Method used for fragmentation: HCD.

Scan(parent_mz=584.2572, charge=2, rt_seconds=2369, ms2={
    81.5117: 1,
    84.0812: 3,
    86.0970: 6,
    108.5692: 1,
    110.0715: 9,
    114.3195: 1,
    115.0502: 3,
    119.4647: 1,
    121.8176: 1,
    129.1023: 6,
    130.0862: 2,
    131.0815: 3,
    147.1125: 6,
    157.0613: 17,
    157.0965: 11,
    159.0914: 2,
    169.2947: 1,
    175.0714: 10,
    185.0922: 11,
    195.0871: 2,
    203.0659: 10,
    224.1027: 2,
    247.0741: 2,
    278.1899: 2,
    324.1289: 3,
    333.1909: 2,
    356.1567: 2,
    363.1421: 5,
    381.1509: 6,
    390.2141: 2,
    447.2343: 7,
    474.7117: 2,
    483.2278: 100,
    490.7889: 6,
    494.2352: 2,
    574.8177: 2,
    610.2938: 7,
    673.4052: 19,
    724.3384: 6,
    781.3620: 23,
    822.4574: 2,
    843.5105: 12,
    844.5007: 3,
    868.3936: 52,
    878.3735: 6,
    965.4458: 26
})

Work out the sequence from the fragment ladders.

Neutral precursor mass: 1166.500 Da, from m/z 584.2572 at charge 2+.

y series from the C-terminal end, starting value H2O + H+ (19.018):
y1 147.1125: +128.0947 = K
y2 333.1909: +186.0784 = W
y3 390.2141: +57.0232 = G
y4 447.2343: +57.0202 = G
y5 610.2938: +163.0595 = Y
y6 724.3384: +114.0446 = N
y7 781.3620: +57.0236 = G
y8 868.3936: +87.0316 = S
y9 965.4458: +97.0522 = P
The last y ion falls 202.06 short of MH+, which corresponds to perhaps A + M, or D + S (order unknown)

These steps get as far as <gap 202.06>PSGNYGGWK, leaving the gaps open.

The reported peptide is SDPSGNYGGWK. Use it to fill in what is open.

Gap 202.06 -> SD (202.059)
The peptide's calculated mass is 1166.499 Da.

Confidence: 99%
Interpreted peaks:
483.2278: y9++
868.3936: y8+
965.4458: y9+
781.3620: y7+
185.0922: PS internal
157.0965: PS-CO internal
203.0659: b2+
175.0714: a2+
610.2938: y5+
447.2343: y4+
147.1125: y1+
129.1023: y1-H2O+
724.3384: y6+
115.0502: GG internal
84.0812: imm K-NH3
474.7117: y9-NH3++
130.0862: y1-NH3+
159.0914: imm W
356.1567: PSGN internal
390.2141: y3+
333.1909: y2+